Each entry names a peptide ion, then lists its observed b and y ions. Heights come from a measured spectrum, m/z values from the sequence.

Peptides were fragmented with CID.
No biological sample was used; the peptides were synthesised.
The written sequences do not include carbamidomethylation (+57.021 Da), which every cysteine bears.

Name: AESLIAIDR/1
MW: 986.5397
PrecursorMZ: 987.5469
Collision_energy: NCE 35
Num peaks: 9
401.203 3 b4
474.267 4 y4
514.287 3 b5
585.324 8 b6
587.351 4 y5
698.408 8 b7
700.435 7 y6
787.467 100 y7
916.510 2 y8

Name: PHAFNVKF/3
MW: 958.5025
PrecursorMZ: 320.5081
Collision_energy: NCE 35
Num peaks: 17
166.086 23 y1
197.128 8 y3++
227.116 43 b4++
235.119 40 b2
254.150 23 y4++
284.137 91 b5++
294.181 68 y2
306.156 64 b3
327.684 11 y5++
333.672 6 b6++
363.203 8 y6++
393.250 100 y3
397.719 13 b7++
453.224 26 b4
507.293 96 y4
567.267 26 b5
666.336 2 b6

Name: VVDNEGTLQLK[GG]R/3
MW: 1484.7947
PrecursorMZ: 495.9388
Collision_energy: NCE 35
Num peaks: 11
175.119 1 y1
199.144 6 b2
386.245 2 y5++
417.257 4 y2
465.280 3 y7++
530.341 7 y3
586.823 3 y9++
644.336 100 y10++
658.399 5 y4
693.870 8 y11++
715.326 1 b7

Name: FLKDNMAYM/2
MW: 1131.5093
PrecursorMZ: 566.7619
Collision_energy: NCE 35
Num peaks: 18
261.160 10 b2
313.122 69 y2
375.186 1 b6++
384.159 5 y3
389.255 6 b3
410.705 6 b7++
492.236 24 b8++
493.228 10 y8++
504.282 4 b4
515.199 5 y4
618.325 4 b5
629.242 2 y5
744.269 2 y6
749.365 14 b6
820.402 100 b7
872.364 33 y7
983.466 37 b8
985.448 2 y8

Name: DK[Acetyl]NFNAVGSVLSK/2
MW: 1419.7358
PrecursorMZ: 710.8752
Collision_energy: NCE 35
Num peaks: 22
234.145 10 y2
286.140 21 b2
347.229 18 y3
400.183 16 b3
446.297 12 y4
533.329 13 y5
547.251 27 b4
590.351 100 y6
653.362 7 y12++
661.294 11 b5
689.419 44 y7
732.331 25 b6
760.456 27 y8
831.400 33 b7
874.499 52 y9
888.421 4 b8
975.453 7 b9
1021.568 34 y10
1074.521 9 b10
1135.611 65 y11
1187.605 18 b11
1274.638 6 b12

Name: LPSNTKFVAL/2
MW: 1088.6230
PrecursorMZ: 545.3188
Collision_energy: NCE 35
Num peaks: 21
203.139 9 y2
211.144 3 b2
298.176 1 b3
394.719 3 b7++
396.734 3 y7++
412.219 6 b4
440.250 1 y8++
444.253 3 b8++
449.276 2 y4
479.771 39 b9++
488.777 100 y9++
513.267 7 b5
577.371 2 y5
641.362 3 b6
678.419 5 y6
788.430 2 b7
792.461 4 y7
879.493 13 y8
887.499 19 b8
958.536 11 b9
976.546 3 y9